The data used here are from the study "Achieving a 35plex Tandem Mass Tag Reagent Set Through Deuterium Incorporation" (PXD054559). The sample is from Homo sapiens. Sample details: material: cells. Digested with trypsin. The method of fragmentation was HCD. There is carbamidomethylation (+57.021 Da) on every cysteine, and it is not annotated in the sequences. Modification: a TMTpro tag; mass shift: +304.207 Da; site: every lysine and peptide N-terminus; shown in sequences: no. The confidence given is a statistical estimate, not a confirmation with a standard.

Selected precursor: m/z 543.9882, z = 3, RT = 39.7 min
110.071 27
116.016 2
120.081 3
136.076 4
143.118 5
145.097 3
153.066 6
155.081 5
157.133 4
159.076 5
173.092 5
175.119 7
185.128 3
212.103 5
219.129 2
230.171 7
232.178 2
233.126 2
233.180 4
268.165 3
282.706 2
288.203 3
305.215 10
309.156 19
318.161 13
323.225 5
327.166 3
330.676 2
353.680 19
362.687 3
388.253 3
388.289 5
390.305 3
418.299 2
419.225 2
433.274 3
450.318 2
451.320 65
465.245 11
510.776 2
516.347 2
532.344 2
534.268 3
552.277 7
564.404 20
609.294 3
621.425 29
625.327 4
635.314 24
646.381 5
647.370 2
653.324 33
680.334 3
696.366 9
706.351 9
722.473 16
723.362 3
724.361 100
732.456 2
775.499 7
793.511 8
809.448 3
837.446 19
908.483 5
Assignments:
- y1 +K, 451.320
- y2 +L, 564.404
- y2^2+, 282.706
- y3 +G, 621.425
- y4 +T, 722.473
- y5 +A, 793.511
- b1 +C, 465.245
- b2 +S, 552.277
- b3 +T, 653.324
- b4 +A, 724.361
- b5 +I, 837.446
- b6 +A, 908.483
- y5-H2O, 775.499
- y5-H2O^2+, 388.253
- b2-H2O, 534.268
- b3-H2O, 635.314
- b4-H2O, 706.351
- a3, 625.327
- a4, 696.366
- a5, 809.448
- int(TA-CO), 145.097
- int(TA-H2O), 155.081
- int(AI-CO), 157.133
- int(TG), 159.076
- int(TA), 173.092
- int(AI), 185.128
- cleaved tag, 305.215
Leading candidate: CSTAIATGLK - near certain
Elemental formula: C58[13C]14H126N14[15N]4O21S
Calculated mass: 1628.9417 Da
Error: +0.7 ppm
Backbone bonds with an ion: 9 of 9
Neutral mass: 1628.943 Da
Order not fixed by the main ion series: none